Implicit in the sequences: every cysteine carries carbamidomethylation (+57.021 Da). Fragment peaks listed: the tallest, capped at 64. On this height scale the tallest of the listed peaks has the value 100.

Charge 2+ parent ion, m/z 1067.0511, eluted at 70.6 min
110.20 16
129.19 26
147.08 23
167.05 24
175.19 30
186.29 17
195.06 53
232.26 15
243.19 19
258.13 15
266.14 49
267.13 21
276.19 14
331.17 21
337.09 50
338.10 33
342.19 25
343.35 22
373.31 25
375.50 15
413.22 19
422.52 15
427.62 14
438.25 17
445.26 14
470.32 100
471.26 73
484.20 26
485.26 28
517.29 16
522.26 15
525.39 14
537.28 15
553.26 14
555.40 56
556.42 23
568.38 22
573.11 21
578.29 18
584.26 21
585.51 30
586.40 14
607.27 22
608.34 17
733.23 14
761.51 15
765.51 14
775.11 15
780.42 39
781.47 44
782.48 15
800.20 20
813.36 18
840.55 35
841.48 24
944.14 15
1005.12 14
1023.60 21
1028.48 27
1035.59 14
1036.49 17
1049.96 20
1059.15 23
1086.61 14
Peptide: GHAAFAEGVGEILTPVNPPEK (99%)
Molecular formula: C96H149N25O30
Theoretical neutral mass: 2132.0902 Da
Backbone bonds with an ion: 12 of 20
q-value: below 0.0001
Peaks accounted for:
110.20 16 imm. H
129.19 26 y1-H2O+
147.08 23 y1+
167.05 24 a2+
175.19 30 ?
186.29 17 ?
195.06 53 b2+
232.26 15 ?
243.19 19 ?
258.13 15 y2-H2O+
266.14 49 b3+
267.13 21 ?
276.19 14 y2+
331.17 21 ?
337.09 50 b4+
338.10 33 ?
342.19 25 ?
343.35 22 ?
373.31 25 y3+
375.50 15 ?
413.22 19 ?
422.52 15 ?
427.62 14 ?
438.25 17 ?
445.26 14 ?
470.32 100 y4+
471.26 73 ?
484.20 26 b5+
485.26 28 ?
517.29 16 ?
522.26 15 ?
525.39 14 ?
537.28 15 b6-H2O+
553.26 14 ?
555.40 56 b6+
556.42 23 b6+ iso1
568.38 22 ?
573.11 21 ?
578.29 18 ?
584.26 21 y5+
585.51 30 ?
586.40 14 ?
607.27 22 ?
608.34 17 ?
733.23 14 ?
761.51 15 ?
765.51 14 ?
775.11 15 ?
780.42 39 y7+
781.47 44 ?
782.48 15 ?
800.20 20 ?
813.36 18 ?
840.55 35 b9+
841.48 24 b9+ iso1
944.14 15 ?
1005.12 14 ?
1023.60 21 ?
1028.48 27 ?
1035.59 14 ?
1036.49 17 ?
1049.96 20 ?
1059.15 23 ?
1086.61 14 ?

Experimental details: Proteolytic enzyme: trypsin. Analysis was carried out on Orbitrap Fusion Lumos. Fragments were measured at unit resolution, so match them within 0.5 m/z.